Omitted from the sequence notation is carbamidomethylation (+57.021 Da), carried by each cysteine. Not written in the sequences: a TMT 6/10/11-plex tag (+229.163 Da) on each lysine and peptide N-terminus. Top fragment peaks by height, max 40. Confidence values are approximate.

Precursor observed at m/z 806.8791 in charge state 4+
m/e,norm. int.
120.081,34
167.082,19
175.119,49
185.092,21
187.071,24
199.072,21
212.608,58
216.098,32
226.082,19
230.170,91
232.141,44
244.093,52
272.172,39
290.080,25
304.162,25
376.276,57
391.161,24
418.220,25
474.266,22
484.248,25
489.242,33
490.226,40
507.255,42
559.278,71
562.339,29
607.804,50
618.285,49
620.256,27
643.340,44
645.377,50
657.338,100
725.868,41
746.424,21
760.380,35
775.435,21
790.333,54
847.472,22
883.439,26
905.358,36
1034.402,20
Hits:
* FPDREENPVHSVEPSIQEN(deam)GDEAGEGR 0.40
Precursor neutral mass: 3223.487 Da
Matched peaks: 120.08 is imm(F); 167.08 is internal PS-18; 175.12 is y1; 185.09 is internal PS; 187.07 is internal GE; 216.10 is internal EN-28; 226.08 is internal EN-18; 230.17 is whole tag; 232.14 is y2; 244.09 is internal EN; 484.25 is b10^3; 489.24 is y5; 559.28 is b7^2; 607.80 is b8^2; 618.29 is y6; 657.34 is b9^2; 725.87 is b10^2; 760.38 is b11-18^2; 790.33 is y8; 883.44 is b13^2; 905.36 is y9; 1034.40 is y10

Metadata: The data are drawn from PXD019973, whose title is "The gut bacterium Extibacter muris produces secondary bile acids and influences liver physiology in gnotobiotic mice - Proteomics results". The sample analysed here came from Mus musculus. Recorded for this sample: material: liver. The proteins underwent trypsin digestion. Data acquired on Q Exactive HF.